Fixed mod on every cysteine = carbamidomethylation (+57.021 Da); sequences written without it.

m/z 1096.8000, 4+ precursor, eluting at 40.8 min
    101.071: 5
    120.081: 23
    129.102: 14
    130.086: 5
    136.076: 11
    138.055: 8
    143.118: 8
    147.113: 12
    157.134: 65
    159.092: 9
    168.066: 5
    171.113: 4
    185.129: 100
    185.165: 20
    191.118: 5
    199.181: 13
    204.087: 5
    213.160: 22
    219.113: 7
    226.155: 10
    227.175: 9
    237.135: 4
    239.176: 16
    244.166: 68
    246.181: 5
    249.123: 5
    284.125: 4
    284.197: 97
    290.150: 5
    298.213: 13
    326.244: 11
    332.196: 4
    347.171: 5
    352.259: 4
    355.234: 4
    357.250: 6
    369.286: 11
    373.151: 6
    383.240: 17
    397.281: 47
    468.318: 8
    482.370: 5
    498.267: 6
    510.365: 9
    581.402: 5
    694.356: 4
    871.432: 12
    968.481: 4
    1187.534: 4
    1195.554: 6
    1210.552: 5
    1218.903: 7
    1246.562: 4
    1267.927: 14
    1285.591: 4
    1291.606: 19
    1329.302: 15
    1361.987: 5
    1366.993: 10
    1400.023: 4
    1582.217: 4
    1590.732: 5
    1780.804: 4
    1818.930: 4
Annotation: 101.071 (Q immonium); 120.081 (F immonium); 136.076 (Y immonium); 143.118 (int(VA-28)); 157.134 (a_2); 171.113 (int(VA)); 185.129 (b_2); 185.165 (int(LV-28)); 191.118 (int(AF-28)); 199.181 (int(LI-28)); 213.160 (int(LV)); 219.113 (int(AF)); 227.175 (int(LI)); 237.135 (int(HV)); 284.197 (b_3); 290.150 (int(AFA)); 298.213 (int(LIA)); 326.244 (int(LVL)); 332.196 (int(IAF)); 347.171 (int(FAQ)); 369.286 (a_4); 397.281 (b_4); 482.370 (a_5); 510.365 (b_5); 581.402 (b_6); 1195.554 (y_30^3); 1582.217 (y_27-17^2); 1590.732 (y_27^2); 1780.804 (y_16-18)
Proposed peptides:
- ALVLIAFAQYLQQCPFEDHVKLVNEVTEFAKTCVADES via the M+1 peak (prob. 0.60)
Observed mass: 4383.171 Da (M+1 peak)

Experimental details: Taxon: Homo sapiens. Precursor fragmentation: HCD.